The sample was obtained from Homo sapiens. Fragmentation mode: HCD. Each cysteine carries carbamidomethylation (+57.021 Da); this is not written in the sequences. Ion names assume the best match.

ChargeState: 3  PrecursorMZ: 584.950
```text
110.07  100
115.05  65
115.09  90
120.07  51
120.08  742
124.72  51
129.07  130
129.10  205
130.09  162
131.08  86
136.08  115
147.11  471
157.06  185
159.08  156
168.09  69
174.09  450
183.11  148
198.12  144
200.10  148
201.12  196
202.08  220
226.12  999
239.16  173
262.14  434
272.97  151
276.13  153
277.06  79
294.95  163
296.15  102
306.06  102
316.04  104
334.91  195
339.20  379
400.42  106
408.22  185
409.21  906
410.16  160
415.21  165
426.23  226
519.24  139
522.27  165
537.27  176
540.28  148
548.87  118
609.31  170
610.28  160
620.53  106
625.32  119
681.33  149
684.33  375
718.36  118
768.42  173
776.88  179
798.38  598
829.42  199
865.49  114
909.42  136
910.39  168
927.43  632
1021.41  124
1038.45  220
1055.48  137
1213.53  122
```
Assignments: {"120.08": "F immonium", "129.10": "y1-18", "130.09": "y1-17", "131.08": "internal-SA-28", "147.11": "y1", "159.08": "internal-SA", "174.09": "a2", "183.11": "internal-LS-18", "198.12": "internal-PQ-28", "200.10": "internal-AQ", "201.12": "internal-LS", "202.08": "b2", "226.12": "internal-PQ", "262.14": "y2", "276.13": "internal-FQ", "339.20": "internal-PQL", "409.21": "y3", "410.16": "b4-17", "426.23": "internal-SPQL", "519.24": "y8-18^2", "522.27": "b5-18", "537.27": "y4", "540.28": "b5", "609.31": "b6-18", "610.28": "b6-17", "681.33": "b7-17", "684.33": "y5", "798.38": "y6", "909.42": "y7-18", "910.39": "y7-17", "927.43": "y7", "1038.45": "y8-17", "1055.48": "y8", "1213.53": "y10"}
Best candidate: NSPQLSAQENFQFDK
Match probability: 90%
Could also be: none close
Modified residues: none
Theoretical neutral mass: 1751.8115 Da
Share of listed intensity explained: 73%
Observed mass: 1751.828 Da
Residues the ladder does not order: N1-S2, P3-L5, S6-A7